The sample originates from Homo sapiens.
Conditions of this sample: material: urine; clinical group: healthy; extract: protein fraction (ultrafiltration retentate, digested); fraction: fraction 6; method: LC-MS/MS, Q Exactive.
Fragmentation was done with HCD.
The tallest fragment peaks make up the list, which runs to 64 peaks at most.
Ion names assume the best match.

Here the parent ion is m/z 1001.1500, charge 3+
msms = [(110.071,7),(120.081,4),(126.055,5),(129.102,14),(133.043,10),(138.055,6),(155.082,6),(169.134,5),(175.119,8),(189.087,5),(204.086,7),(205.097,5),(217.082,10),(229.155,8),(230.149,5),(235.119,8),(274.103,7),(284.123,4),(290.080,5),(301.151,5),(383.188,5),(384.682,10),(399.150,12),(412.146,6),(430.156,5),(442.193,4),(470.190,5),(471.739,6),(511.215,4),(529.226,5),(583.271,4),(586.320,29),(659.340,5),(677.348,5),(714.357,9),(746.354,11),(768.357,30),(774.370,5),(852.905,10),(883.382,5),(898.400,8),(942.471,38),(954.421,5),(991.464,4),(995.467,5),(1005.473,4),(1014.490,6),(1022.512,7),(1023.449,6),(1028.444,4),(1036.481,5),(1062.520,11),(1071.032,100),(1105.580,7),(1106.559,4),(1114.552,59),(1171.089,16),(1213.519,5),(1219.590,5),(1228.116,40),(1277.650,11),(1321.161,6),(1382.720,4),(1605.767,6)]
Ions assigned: y9 1105.580, y11++ 659.340, y14++ 852.905, y17++ 1022.512, y18++ 1071.032, y19++ 1114.552, y20++ 1171.089, y21++ 1228.116, y22++ 1277.650, y23++ 1321.161, b2 217.082, b3 274.103, b8 774.370, y18-NH3++ 1062.520, y21-NH3++ 1219.590, b5-H2O 430.156, b6-H2O 529.226, a2 189.087, precursor-NH3+++ 995.467, SVN internal 301.151, Imm-C(cam) 133.043
Peptide matches:
1. SEGSSVNLSPPLEQC[Carbamidomethyl]VPDRGQQYQGRL: 90%
Mods: carbamidomethylation on C15; Elemental formula: C125H201N39O45S; Monoisotopic mass: 3000.4359 Da; Error: -2.6 ppm; Explained intensity: 50%; Backbone bonds with an ion: 12 of 26; Source protein: Prothrombin (F2, P00734); Location: 199-225; Protein's organism: Homo sapiens; Measured neutral mass: 3000.428 Da; Order not shown by the fragments: S1-E2, P11-E13, Q14-V16, P17-D18, R19-L27